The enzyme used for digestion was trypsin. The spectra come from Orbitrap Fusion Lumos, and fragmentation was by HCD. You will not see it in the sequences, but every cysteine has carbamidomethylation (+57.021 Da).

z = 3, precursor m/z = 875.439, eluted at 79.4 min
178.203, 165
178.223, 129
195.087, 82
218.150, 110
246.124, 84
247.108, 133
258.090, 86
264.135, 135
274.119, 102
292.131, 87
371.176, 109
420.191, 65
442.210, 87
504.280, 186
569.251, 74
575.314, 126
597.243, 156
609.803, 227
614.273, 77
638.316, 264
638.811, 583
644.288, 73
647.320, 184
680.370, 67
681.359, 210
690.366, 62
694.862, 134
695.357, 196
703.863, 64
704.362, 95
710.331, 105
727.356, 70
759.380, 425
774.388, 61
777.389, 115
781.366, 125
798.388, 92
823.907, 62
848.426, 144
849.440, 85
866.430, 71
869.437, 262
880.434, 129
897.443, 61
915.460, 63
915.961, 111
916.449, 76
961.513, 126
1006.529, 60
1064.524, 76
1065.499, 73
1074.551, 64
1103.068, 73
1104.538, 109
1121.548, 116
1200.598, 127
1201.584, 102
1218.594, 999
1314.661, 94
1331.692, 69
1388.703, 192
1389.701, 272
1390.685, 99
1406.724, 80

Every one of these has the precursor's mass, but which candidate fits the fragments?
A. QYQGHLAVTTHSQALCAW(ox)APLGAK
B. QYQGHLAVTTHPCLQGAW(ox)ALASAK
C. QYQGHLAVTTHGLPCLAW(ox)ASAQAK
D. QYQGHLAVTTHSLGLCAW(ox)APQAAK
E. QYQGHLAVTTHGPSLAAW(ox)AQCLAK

C, peptide QYQGHLAVTTHGLPCLAW(ox)ASAQAK. The b and y ions that match come to 11 for A, 11 for B, 23 for C, 12 for D and 15 for E.

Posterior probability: 0.90
Marked peaks: 218.15 -> y(2), 504.28 -> y(5), 575.31 -> y(6), 777.39 -> y(7), 848.43 -> y(8), 961.51 -> y(9), 1121.55 -> y(10), 1218.59 -> y(11), 609.80 -> y(11) 2+, 1331.69 -> y(12), 1388.70 -> y(13), 694.86 -> y(13) 2+, 1074.55 -> y(20) 2+, 1103.07 -> y(21) 2+, 292.13 -> b(2), 420.19 -> b(3), 614.27 -> b(5), 727.36 -> b(6), 798.39 -> b(7), 647.32 -> b(12) 2+, 1406.72 -> b(13), 703.86 -> b(13) 2+, 1104.54 -> b(20) 2+, 759.38 -> y(7)-H2O, 1200.60 -> y(11)-H2O, 1201.58 -> y(11)-NH3, 1314.66 -> y(12)-NH3, 274.12 -> b(2)-H2O, 597.24 -> b(5)-NH3, 710.33 -> b(6)-NH3, 781.37 -> b(7)-NH3, 880.43 -> b(8)-NH3, 638.32 -> b(12)-H2O 2+, 638.81 -> b(12)-NH3 2+, 1389.70 -> b(13)-NH3, 695.36 -> b(13)-NH3 2+, 915.46 -> b(17)-H2O 2+, 915.96 -> b(17)-NH3 2+, 264.14 -> a(2), 869.44 -> p-H2O 3+, 195.09 -> int GH, 258.09 -> int PC, 371.18 -> int LPC, 442.21 -> int PCLA, 644.29 -> int PCLAW(ox), 704.36 -> b(13) 2+ isotope